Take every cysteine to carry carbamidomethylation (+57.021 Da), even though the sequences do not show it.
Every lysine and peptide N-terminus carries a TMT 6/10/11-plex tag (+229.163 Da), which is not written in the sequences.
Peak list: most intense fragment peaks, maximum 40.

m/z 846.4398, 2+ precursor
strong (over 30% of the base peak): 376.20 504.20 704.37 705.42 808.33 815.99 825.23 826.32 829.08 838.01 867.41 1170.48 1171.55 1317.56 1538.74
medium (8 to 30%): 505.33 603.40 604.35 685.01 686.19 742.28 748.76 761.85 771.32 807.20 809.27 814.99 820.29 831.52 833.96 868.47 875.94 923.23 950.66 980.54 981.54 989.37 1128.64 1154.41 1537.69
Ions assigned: 376.20 -> y1, 686.19 -> y3, 950.66 -> y5, 742.28 -> b4
Ranking:
- EGYYTYFYK (low)
Measured neutral mass: 1690.865 Da

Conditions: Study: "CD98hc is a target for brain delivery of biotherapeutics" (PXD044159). This sample is of Homo sapiens origin. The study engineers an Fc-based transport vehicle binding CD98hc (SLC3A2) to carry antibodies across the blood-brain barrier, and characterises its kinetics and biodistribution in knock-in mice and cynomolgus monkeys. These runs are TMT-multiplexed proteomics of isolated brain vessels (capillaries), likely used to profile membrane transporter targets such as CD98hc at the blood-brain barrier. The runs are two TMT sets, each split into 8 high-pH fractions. Brain capillaries lysed in DDM buffer, sonicated, reduced/alkylated, TCA-precipitated, LysC/trypsin digested, TMT 10-plex labelled, pooled, high-pH reversed-phase fractionated into 8 fractions; LC-MS2/MS3 on Orbitrap Fusion. The digest was prepared with trypsin. Which instrument and fragmentation? Orbitrap Fusion and CID. Expect fragment mass errors of up to 0.5 m/z.